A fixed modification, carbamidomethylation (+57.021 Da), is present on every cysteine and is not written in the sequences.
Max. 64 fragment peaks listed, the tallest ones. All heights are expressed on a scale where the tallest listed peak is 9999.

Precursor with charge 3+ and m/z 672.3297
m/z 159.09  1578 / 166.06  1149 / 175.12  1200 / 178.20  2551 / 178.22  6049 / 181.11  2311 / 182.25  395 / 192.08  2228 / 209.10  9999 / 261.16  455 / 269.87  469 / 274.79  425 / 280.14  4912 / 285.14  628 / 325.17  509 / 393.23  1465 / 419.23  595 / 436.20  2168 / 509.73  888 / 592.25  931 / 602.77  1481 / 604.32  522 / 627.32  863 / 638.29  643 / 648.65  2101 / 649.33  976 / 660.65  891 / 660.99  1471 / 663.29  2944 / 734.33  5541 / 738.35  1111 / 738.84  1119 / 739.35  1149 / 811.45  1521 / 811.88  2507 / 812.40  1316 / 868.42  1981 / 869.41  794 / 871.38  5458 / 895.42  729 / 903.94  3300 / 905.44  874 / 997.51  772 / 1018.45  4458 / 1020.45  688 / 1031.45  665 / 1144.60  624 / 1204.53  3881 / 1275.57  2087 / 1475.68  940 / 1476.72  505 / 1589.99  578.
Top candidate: AHALFSLAWFHAACQER
Match confidence: 99%
Modifications: only the fixed ones; Chemical formula: C92H131N27O23S; Monoisotopic mass: 2013.9632 Da; Mass error: +2.0 ppm; Explained intensity: 72%; Bonds covered: 14 of 16; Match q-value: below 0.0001; Protein match: Cytoplasmic dynein 2 heavy chain 1 (DYNC2H1, Q8NCM8); Location: 3861-3877; Organism: Homo sapiens; Observed mass: 2013.967 Da; Order not shown by the fragments: C14-E16
Marked peaks: 159.09 immonium W, 175.12 y1, 181.11 a2, 209.10 b2, 280.14 b3, 285.14 internal-FH, 393.23 b4, 419.23 internal-ALFS, 436.20 y7^2, 509.73 y8^2, 592.25 y4, 602.77 y9^2, 627.32 b6, 638.29 y10^2, 648.65 y16^3, 663.29 y5, 734.33 y6, 738.35 y12^2, 811.45 b8, 811.88 y13^2, 868.42 y14^2, 871.38 y7, 895.42 y15-17^2, 903.94 y15^2, 1018.45 y8, 1144.60 b10, 1204.53 y9, 1275.57 y10, 1475.68 y12

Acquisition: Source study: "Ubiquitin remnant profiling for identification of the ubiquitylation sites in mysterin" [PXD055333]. Organism: Homo sapiens. Experimental condition: strain: HEK293T; material: cells; genotype: mysterin RING finger and RZ finger mutant (H4014N/H4509A) overexpression; extract: K-ε-GG ubiquitin remnant peptide enrichment. Cleaved with trypsin. The measurements used Orbitrap Fusion Lumos as the mass spectrometer and HCD for fragmentation.